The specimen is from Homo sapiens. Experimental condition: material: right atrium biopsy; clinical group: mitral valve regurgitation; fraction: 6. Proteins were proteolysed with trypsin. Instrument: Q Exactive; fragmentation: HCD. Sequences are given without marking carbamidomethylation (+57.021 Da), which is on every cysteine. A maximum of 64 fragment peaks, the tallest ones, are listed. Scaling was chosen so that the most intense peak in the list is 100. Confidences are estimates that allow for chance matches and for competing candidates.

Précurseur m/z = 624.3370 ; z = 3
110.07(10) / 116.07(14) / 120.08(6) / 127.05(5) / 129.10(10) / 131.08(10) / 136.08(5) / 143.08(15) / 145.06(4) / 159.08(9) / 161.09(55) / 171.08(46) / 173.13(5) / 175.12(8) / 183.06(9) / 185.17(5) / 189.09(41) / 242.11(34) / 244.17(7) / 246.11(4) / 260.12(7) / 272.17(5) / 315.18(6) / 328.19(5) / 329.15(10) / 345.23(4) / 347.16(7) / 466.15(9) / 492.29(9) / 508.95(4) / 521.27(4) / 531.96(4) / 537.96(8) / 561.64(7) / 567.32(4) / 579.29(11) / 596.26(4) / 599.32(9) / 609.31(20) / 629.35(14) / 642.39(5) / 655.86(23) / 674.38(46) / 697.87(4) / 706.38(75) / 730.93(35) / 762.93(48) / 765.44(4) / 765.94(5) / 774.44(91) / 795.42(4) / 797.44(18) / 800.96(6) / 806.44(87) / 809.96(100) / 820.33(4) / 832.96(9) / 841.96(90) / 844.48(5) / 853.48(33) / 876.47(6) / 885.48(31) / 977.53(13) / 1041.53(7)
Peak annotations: 809.96 is y_15-CH4SO^2, 774.44 is y_14-CH4SO^2, 841.96 is y_15^2, 806.44 is y_14^2, 706.38 is y_12^2, 161.09 is a_2, 762.93 is y_13^2, 171.08 is b_2-H2O, 674.38 is y_12-CH4SO^2, 189.09 is b_2, 730.93 is y_13-CH4SO^2, 242.11 is b_3-H2O, 853.48 is y_16-CH4SO^2, 885.48 is y_16^2, 655.86 is y_11^2, 797.44 is y_7, 629.35 is y_5, 977.53 is y_9-CH4SO, 329.15 is b_4-H2O, 110.07 is imm. H, 131.08 is SA-CO internal, 159.08 is SA internal, 599.32 is y_10^2, 492.29 is y_4, 832.96 is y_15-H2O^2, 175.12 is y_1, 537.96 is y_14^3, 1041.53 is y_9, 347.16 is b_4, 260.12 is b_3, 561.64 is y_15^3, 315.18 is y_5^2, 876.47 is y_16-H2O^2, 120.08 is imm. F, 697.87 is y_12-NH3^2, 345.23 is y_3, 246.11 is SAS internal, 521.27 is y_9^2, 567.32 is y_10-CH4SO^2
Proposed peptide: TSASLTIRPM[Oxidation]PAHFIGR
Estimated probability: 99%
Formula: C82H135N25O23S; Backbone bonds with an ion: 13 of 16; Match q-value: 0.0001; Stretches of unproven order: P9-M10, P11-A12, I15-G16